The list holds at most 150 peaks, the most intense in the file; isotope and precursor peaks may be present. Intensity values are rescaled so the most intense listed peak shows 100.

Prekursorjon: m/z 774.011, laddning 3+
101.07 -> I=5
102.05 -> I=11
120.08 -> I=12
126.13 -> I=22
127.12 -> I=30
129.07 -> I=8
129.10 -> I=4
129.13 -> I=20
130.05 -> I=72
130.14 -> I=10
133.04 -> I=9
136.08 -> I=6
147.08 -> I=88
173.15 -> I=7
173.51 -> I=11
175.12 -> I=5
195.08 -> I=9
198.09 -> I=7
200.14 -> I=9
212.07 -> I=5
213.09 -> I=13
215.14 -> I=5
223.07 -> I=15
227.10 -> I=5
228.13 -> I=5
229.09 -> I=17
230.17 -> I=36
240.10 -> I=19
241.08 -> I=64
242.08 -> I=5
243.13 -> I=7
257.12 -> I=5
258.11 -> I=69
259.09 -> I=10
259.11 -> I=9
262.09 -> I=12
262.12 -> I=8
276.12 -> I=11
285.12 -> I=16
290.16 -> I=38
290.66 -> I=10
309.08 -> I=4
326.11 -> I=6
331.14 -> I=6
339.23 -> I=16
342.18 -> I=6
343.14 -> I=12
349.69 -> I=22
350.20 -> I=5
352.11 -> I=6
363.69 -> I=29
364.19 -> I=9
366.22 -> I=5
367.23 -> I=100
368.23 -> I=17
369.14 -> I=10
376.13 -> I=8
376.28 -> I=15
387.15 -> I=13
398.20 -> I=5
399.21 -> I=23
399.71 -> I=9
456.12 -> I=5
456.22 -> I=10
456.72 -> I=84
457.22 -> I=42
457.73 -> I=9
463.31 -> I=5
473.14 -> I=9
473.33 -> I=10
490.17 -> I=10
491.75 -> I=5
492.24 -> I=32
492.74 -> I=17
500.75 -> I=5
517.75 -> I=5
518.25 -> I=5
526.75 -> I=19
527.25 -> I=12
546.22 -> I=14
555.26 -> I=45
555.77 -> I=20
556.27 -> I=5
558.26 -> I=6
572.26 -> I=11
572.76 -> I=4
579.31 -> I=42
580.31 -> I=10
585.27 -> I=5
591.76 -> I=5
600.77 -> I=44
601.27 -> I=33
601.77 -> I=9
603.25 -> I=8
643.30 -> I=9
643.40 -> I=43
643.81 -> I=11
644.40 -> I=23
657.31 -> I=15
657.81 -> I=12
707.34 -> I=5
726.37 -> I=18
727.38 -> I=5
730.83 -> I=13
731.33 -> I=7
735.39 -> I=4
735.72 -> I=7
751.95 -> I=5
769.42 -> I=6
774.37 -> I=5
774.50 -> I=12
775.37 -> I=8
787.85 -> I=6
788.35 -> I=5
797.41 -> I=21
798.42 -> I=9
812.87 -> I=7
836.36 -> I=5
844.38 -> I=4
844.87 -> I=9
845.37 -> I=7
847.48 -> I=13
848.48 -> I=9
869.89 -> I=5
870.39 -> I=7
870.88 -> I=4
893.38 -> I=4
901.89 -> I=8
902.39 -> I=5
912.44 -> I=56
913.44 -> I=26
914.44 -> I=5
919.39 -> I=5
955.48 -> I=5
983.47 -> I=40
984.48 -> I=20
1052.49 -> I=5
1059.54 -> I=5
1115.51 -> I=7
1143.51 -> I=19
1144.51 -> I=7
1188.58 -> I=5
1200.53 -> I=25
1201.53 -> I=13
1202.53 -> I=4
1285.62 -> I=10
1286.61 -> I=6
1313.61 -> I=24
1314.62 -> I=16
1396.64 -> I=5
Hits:
1) (+229.16)-HPDFADAC(+57.02)GLM(+15.99)NNNIEEQ | confident
Calculated mass: 2319.0099 Da | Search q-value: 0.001 | Organism: Homo sapiens | Neutral mass: 2319.011 Da | Termini: one end was not made by the enzyme | Order taken from the database: P2-D3, I15-E16
Assignments: {"367.23": "b(1)", "147.08": "y(1)", "456.72": "b(6)^2", "258.11": "y(2)-18", "912.44": "b(6)", "600.77": "b(9)^2", "457.22": "b(6)^2+i", "579.31": "b(3)", "983.47": "b(7)", "290.16": "b(3)^2", "230.17": "whole tag", "601.27": "b(9)^2+i", "492.24": "b(7)^2", "127.12": "reporter", "363.69": "b(4)^2", "913.44": "b(6)+i", "1200.53": "b(9)", "1313.61": "b(10)", "399.21": "b(5)^2", "126.13": "reporter", "797.41": "b(5)", "129.13": "reporter", "984.48": "b(7)+i", "1143.51": "b(8)", "726.37": "b(4)", "368.23": "b(1)+i", "492.74": "b(7)^2+i", "229.09": "int NN", "1314.62": "b(10)+i", "339.23": "a(1)", "657.31": "b(10)^2", "546.22": "int PDFAD", "1201.53": "b(9)+i", "730.83": "b(11)^2", "387.15": "y(3)-18", "213.09": "int PD", "120.08": "imm F", "262.09": "int M(+15.99)N", "343.14": "int NNN", "657.81": "b(10)^2+i", "572.26": "b(8)^2", "102.05": "imm E", "276.12": "y(2)", "580.31": "b(3)+i", "259.09": "y(2)-17", "456.22": "int NNNI", "290.66": "b(3)^2+i", "1285.62": "a(10)", "130.14": "reporter", "490.17": "int M(+15.99)NNN", "457.73": "b(6)^2+2i", "133.04": "imm C(cam)", "399.71": "b(5)^2+i", "200.14": "int NI-28", "844.87": "b(13)^2", "364.19": "b(4)^2+i", "798.42": "b(5)+i", "601.77": "b(9)^2+2i", "259.11": "y(2)-18+i", "376.13": "int M(+15.99)NN", "901.89": "b(14)^2", "129.07": "y(1)-18", "1115.51": "a(8)", "1144.51": "b(8)+i", "243.13": "int IE", "845.37": "b(13)^2+i", "731.33": "b(11)^2+i", "1286.61": "a(10)+i", "787.85": "b(12)^2", "769.42": "a(5)", "331.14": "int C(+57.02)GL", "342.18": "int NNI", "101.07": "imm Q", "727.38": "b(4)+i", "902.39": "b(14)^2+i", "955.48": "a(7)", "836.36": "b(13)-17^2", "591.76": "b(9)-18^2", "788.35": "b(12)^2+i", "914.44": "b(6)+2i", "228.13": "int NI", "215.14": "int IE-28", "1396.64": "b(11)-64", "893.38": "b(14)-17^2", "1202.53": "b(9)+2i", "572.76": "b(8)^2+i"}

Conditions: The material is from Homo sapiens. Sample conditions: material: pituitary tumour tissue; clinical group: non-functioning pituitary tumour; extract: TiO2 phosphopeptide enrichment; tmt channels: non-invasive/non-recurrent (126), invasive (127, 129), recurrent (130); fraction: bRPLC fraction 12. The protein sample was treated with trypsin for digestion. Peptides were fragmented with HCD and the spectra were recorded on LTQ Orbitrap.